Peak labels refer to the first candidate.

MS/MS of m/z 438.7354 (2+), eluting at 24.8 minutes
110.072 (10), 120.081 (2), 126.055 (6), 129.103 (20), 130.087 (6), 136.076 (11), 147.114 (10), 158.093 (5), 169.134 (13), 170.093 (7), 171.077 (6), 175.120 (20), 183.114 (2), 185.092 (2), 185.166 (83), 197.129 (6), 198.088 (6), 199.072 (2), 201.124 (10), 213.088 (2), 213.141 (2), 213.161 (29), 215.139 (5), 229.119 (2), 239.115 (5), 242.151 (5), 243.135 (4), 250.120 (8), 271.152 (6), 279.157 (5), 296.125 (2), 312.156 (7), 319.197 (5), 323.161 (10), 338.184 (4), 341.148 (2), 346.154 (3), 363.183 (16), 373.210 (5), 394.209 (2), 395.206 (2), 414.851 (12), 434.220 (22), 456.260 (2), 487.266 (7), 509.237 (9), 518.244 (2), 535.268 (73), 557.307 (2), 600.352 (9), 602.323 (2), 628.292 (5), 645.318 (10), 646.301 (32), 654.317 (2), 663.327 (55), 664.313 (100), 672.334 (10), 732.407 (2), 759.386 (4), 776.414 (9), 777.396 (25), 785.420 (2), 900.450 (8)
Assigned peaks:
y1 +R	175.120
y3 +GM	363.183
y4 +A	434.220
y5 +T	535.268
y6 +Q[+0.9840]	664.313
y7 +L	777.396
b2 +VL	213.161
y1-NH3	158.093
y3-NH3	346.154
y5-NH3	518.244
y6-H2O	646.301
y7-H2O	759.386
a2	185.166
LQ[+0.9840]-CO internal	215.139
LQ[+0.9840] internal	243.135
Peptide matches:
- VLQ[+0.9840]TAGMR	fairly high
Calculated mass: 875.4535 Da; Mass error: +3.1 ppm; Bonds covered: 6 of 7; Order not fixed by the main ion series: G6-M7

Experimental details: The biological source of the sample is Homo sapiens. Proteolysis: trypsin. Method used for fragmentation: HCD.